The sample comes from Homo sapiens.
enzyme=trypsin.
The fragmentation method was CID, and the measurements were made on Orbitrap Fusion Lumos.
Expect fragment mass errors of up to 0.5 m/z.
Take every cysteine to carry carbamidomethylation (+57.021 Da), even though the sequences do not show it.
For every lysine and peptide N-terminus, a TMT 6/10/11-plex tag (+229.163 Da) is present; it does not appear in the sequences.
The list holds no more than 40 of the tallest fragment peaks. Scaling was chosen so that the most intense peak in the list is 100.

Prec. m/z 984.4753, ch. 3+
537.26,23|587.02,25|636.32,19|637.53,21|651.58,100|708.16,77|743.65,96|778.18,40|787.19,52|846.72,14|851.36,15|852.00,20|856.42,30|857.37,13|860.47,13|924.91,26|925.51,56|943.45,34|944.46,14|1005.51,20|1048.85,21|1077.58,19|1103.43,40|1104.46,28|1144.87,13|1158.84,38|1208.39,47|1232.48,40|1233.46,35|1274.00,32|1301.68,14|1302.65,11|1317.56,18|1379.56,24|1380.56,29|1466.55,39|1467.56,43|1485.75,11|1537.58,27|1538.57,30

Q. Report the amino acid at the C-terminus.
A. Arginine, symbol R.

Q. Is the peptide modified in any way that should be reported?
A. No, there is none to report.

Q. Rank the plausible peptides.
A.
1. RGEIGLTSEEIASFECSGYVMSGSR (confidence 0.99)

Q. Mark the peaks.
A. 537.26: y(5), 587.02: b(9) 2+, 636.32: y(6), 651.58: b(10) 2+, 708.16: b(11) 2+, 743.65: b(12) 2+, 787.19: b(13) 2+, 851.36: b(14)-H2O 2+, 856.42: y(8), 857.37: y(8) 13C, 860.47: b(14) 2+, 924.91: b(15) 2+, 943.45: y(9), 944.46: y(9) 13C, 1048.85: y(19) 2+ or b(17) 2+, 1103.43: y(10), 1104.46: y(10) 13C, 1158.84: b(19) 2+, 1208.39: b(20) 2+, 1232.48: y(11), 1233.46: y(11) 13C, 1274.00: b(21) 2+, 1301.68: b(10), 1302.65: b(10) 13C, 1317.56: b(22) 2+, 1379.56: y(12), 1466.55: y(13), 1467.56: y(13) 13C, 1485.75: b(12), 1537.58: y(14), 1538.57: y(14) 13C

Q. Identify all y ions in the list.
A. y5, y6, y8, y9, y10, y11, y12, y13 and y14.

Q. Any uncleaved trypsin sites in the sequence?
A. 1 missed, following R1.